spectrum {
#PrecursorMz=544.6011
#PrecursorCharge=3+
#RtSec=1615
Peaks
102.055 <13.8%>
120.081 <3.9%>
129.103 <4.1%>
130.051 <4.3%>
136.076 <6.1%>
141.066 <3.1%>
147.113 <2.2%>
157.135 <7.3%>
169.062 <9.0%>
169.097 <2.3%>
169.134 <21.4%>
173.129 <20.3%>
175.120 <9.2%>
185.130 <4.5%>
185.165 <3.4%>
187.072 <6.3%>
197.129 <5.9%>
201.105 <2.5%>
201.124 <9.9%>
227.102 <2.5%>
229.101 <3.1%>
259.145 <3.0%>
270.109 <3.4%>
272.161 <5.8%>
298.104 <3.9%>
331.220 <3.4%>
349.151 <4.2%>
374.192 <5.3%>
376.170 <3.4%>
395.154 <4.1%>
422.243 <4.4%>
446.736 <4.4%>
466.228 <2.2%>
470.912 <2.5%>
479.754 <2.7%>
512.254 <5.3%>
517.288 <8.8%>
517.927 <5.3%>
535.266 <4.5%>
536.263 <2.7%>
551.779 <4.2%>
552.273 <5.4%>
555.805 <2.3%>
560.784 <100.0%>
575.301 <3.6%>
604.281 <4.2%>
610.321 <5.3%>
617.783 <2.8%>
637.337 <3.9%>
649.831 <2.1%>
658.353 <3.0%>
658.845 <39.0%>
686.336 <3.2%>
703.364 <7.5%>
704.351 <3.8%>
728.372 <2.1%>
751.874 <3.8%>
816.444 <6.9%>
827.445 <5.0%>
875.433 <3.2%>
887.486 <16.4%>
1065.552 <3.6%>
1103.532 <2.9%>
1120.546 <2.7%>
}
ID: EGEPVPMFIDGERR
Chance of being right: 0.99
Monoisotopic mass: 1630.7773 Da | Precursor error: +2.5 ppm | Backbone bonds with an ion: 10 of 13 | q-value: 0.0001 | Source protein: Tetratricopeptide repeat-containing protein (SAMN02745219_01512, A0A1M6FQ53) | Measured neutral mass: 1630.781 Da
Interpreted peaks: a1 (102.055); imm F (120.081); b2-H2O (169.062); int PV-CO (169.134); y1 (175.120); b2 (187.072); int PV (197.129); int PM-CO (201.105); int EP (227.102); int PM (229.101); y4^2+ (259.145); b3-H2O (298.104); y2 (331.220); int PMF (376.170); b4-H2O (395.154); y7^2+ (446.736); y8^2+ (512.254); y4 (517.288); y9-H2O^2+ (551.779); y9-NH3^2+ (552.273); y9^2+ (560.784); int PMFID (604.281); y10^2+ (610.321); y11-H2O^2+ (649.831); y11^2+ (658.845); y6-NH3 (728.372); y13^2+ (751.874); y7-NH3 (875.433); y9-NH3 (1103.532); y9 (1120.546)

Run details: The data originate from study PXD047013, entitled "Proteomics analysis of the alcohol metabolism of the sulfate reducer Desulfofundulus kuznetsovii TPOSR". Sampled organism(s): Desulfofundulus sp. TPOSR. The digesting enzyme was trypsin. Run on Orbitrap Exploris 480, fragmented with HCD.